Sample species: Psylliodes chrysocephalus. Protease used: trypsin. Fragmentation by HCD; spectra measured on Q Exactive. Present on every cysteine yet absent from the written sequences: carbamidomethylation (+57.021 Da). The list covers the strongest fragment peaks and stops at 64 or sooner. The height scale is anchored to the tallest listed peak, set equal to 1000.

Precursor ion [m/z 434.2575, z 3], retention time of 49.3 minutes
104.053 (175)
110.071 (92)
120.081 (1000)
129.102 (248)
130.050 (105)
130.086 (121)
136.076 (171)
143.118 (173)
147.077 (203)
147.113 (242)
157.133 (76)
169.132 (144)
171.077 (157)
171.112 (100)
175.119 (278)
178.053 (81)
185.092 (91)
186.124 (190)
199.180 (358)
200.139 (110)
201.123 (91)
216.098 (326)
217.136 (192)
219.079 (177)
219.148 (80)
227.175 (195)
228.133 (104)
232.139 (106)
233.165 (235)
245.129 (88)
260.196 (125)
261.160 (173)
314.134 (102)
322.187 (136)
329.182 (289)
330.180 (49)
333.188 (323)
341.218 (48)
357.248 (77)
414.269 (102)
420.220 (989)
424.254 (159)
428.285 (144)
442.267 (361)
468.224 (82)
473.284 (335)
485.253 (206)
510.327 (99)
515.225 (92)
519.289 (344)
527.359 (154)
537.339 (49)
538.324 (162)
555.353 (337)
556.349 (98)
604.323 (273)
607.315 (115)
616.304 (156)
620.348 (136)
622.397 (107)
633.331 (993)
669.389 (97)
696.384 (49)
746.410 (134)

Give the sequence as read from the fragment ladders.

With a charge of 3+, the precursor at m/z 434.2575 amounts to 1299.751 Da as a neutral molecule.

The y ladder begins at 19.018 (water plus a proton) and is read from the C-terminus:
y1 175.119: +156.101 = R
y2 232.139: +57.020 = G
y3 333.188: +101.049 = T
y4 420.220: +87.032 = S
y5 519.289: +99.069 = V
y6 633.331: +114.042 = N
y7 746.410: +113.079 = L/I
Remaining mass between the last y ion and MH+: 554.35 = an unread stretch

b series, read from the N-terminus, starting from a proton (1.007):
b2 227.175: +226.168 = perhaps L/I + L/I
b4 442.267: +215.092 = maybe N + T, or Q + S; order not shown
b5 555.353: +113.086 = L/I

These singly charged ions give only part of the sequence: (226.168 Da)(215.092 Da)LLNVSTGR. Leu and Ile weigh the same, so both are written L.

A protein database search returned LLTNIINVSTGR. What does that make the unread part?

The gap of 226.168 is LL, calculated 226.168.
The gap of 215.092 is TN, calculated 215.091.
Whole peptide: calculated 1299.751 Da, measured 1299.751.

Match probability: 99%
Fragment ions: y1 175.119; a2 199.180; b2 227.175; y2 232.139; LTN internal 329.182; y3 333.188; NII internal 341.218; a4 414.269; y4 420.220; b4-18 424.254; b4 442.267; y5 519.289; a5 527.359; b5-18 537.339; b5-17 538.324; b5 555.353; y6-17 616.304; y6 633.331; y7 746.410